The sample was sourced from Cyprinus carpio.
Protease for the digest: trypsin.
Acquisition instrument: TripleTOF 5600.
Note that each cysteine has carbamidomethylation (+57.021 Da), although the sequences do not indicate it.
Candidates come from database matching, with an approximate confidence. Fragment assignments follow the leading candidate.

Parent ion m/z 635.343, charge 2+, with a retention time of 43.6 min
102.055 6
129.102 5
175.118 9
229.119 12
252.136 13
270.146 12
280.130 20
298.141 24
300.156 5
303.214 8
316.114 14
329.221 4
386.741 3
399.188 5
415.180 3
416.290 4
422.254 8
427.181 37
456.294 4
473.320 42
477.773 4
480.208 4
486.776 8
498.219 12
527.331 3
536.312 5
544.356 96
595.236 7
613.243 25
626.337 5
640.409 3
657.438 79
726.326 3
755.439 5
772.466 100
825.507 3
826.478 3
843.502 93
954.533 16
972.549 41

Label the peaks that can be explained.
[(175.118, "y1"), (303.214, "y2"), (416.290, "y3"), (473.320, "y4"), (544.356, "y5"), (657.438, "y6"), (329.221, "y6²⁺"), (772.466, "y7"), (386.741, "y7²⁺"), (843.502, "y8"), (422.254, "y8²⁺"), (972.549, "y9"), (486.776, "y9²⁺"), (536.312, "y10²⁺"), (298.141, "b3"), (427.181, "b4"), (498.219, "b5"), (613.243, "b6"), (726.326, "b7"), (456.294, "y4-NH3"), (527.331, "y5-NH3"), (640.409, "y6-NH3"), (755.439, "y7-NH3"), (825.507, "y8-H2O"), (826.478, "y8-NH3"), (954.533, "y9-H2O"), (477.773, "y9-H2O²⁺"), (280.130, "b3-H2O"), (480.208, "b5-H2O"), (595.236, "b6-H2O"), (270.146, "a3"), (399.188, "a4"), (626.337, "parent-H2O²⁺"), (229.119, "internal-VE"), (300.156, "internal-VEA"), (316.114, "internal-EAD"), (415.180, "internal-VEAD"), (102.055, "imm(E)")]

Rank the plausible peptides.
1. (pyro)-QSVEADIAGLKR (almost certain, 99%)

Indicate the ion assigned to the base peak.
The ion y7 accounts for m/z 772.466: the last 7 residues (DIAGLKR), charge 1+.

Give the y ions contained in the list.
y1, y2, y3, y4, y5, y6, y7, y8, y9 and y10.

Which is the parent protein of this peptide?
Keratin 15 (LOC109051528, A0A8C2KGD9), residues 210 to 221; the same sequence is also encoded elsewhere (other genes: 8).

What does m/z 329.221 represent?
m/z 329.221: y6²⁺, the last 6 residues (IAGLKR), charge 2+.